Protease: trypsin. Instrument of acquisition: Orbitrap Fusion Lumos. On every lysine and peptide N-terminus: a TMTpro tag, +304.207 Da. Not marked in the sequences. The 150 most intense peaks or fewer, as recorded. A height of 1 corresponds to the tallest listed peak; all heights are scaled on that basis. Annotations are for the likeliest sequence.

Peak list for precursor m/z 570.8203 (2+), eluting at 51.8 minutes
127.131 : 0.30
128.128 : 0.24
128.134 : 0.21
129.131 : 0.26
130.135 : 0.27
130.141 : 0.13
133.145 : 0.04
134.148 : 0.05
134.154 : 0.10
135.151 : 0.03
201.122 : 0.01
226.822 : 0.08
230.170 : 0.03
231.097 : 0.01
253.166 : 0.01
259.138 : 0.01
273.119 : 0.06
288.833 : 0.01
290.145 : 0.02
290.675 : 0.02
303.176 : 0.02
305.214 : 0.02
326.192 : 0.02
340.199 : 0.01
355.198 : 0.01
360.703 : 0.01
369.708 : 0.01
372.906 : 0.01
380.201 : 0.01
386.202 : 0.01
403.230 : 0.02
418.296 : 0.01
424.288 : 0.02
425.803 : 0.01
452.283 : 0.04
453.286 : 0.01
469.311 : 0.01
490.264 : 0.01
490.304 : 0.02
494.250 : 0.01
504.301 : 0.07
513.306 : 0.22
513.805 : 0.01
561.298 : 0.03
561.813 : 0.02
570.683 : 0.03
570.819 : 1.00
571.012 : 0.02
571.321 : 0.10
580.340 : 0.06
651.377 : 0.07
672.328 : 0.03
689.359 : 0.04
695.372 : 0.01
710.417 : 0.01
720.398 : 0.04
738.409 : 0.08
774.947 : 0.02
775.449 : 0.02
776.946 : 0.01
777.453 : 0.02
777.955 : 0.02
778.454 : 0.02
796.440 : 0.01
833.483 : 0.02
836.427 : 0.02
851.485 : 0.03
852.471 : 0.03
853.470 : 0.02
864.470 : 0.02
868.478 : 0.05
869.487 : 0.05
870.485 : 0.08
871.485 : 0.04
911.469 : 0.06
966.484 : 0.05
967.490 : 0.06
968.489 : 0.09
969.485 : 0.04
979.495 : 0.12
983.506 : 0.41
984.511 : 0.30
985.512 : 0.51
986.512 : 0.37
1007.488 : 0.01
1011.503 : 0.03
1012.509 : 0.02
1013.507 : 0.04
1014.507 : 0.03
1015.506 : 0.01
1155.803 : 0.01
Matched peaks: y2 +RD at 290.145; y3 +L at 403.230; y4 +S at 490.264; y5 +A at 561.298; y6 +Q at 689.359; b1 +F at 452.283; b2 +Q at 580.340; b3 +A at 651.377; b4 +S at 738.409; b5 +L at 851.485; b6++ +R at 504.301; y2-NH3 at 273.119; y3-NH3 at 386.202; y6-NH3 at 672.328; b4-H2O at 720.398; b5-H2O at 833.483; a1 at 424.288; a4 at 710.417; precursor-H2O++ at 561.813; precursor++ at 570.819; whole tag at 305.214; reporter at 127.131; reporter at 128.128; reporter at 128.134; reporter at 129.131; reporter at 130.135; reporter at 130.141; reporter at 133.145; reporter at 134.148; reporter at 134.154; reporter at 135.151; b1 M+1 at 453.286; precursor++ M+1 at 571.321
Proposed sequence: FQASLRD
Confidence: 99%
PTMs: only the fixed ones
Monoisotopic mass: 1139.6260 Da
Intensity explained: 52%
Stretches of unproven order: none